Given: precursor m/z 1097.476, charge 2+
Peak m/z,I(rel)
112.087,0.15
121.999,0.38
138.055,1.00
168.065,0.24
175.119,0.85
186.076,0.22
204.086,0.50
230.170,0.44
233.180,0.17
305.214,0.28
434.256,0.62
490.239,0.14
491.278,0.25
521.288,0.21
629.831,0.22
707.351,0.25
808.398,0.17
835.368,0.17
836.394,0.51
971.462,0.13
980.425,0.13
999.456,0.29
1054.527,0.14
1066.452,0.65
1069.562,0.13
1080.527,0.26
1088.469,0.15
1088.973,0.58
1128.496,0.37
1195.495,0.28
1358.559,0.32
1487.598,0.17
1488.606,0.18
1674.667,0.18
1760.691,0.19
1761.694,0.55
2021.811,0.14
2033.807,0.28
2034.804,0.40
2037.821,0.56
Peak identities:
y1 +R: 175.12
y3 +WE: 490.24
y7: 835.37
y10 +SGS: 1066.45
y11 +E: 1195.50
y12 +Y: 1358.56
y13 +E: 1487.60
y16 +SGE: 1760.69
b1 +(+304.21)-E: 434.26
b2 +S: 521.29
b4 +GE: 707.35
b5 +E: 836.39
b6 +Y: 999.46
b7 +E: 1128.50
a5: 808.40
a6: 971.46
precursor-H2O²⁺: 1088.47
immonium R-NH3: 112.09
tag ion: 305.21
y13 13C: 1488.61
ID: (+304.21)-ESGEEYESGSGSNSWER
Probability: 99%
Modified residues: a TMTpro tag on the N-terminus
Elemental formula: C84[13C]7H133N23[15N]2O38
Explained intensity: 47%
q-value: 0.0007
Species: Homo sapiens
Order taken from the database: G3-E4, S8-S10, G11-S14, W15-E16

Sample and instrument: Material from Homo sapiens was analysed. Peptides were generated by digestion with trypsin. The instrument was Orbitrap Exploris 480, and the fragmentation method was HCD.